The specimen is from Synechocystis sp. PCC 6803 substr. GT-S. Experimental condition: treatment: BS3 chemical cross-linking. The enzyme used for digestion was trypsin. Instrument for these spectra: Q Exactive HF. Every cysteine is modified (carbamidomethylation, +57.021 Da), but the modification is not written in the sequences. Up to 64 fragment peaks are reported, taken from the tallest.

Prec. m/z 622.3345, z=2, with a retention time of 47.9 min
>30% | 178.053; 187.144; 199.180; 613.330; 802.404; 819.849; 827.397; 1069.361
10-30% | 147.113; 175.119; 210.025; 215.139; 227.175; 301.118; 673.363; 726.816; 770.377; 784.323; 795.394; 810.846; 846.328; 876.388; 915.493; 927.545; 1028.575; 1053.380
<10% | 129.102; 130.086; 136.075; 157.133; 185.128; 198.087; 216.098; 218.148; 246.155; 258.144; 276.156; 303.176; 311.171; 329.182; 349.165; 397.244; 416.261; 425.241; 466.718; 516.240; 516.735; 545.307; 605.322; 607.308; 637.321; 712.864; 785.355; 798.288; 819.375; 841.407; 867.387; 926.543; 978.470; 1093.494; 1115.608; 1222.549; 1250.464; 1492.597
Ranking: {"QSLIEQELQR": "high"}
PTMs: none
Elemental formula: C52H90N16O19
Precursor mass error: -1.9 ppm
Matched intensity: 23%
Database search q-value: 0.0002
Species: Synechocystis sp.
Observed mass: 1242.654 Da
Stretches of unproven order: none
Labelled peaks: 175.119 (y1); 198.087 (b2-H2O); 216.098 (b2); 303.176 (y2); 311.171 (b3-H2O); 329.182 (b3); 416.261 (y3); 425.241 (b4-NH3); 545.307 (y4); 613.330 (p-H2O++); 673.363 (y5); 802.404 (y6); 915.493 (y7); 1028.575 (y8); 1115.608 (y9)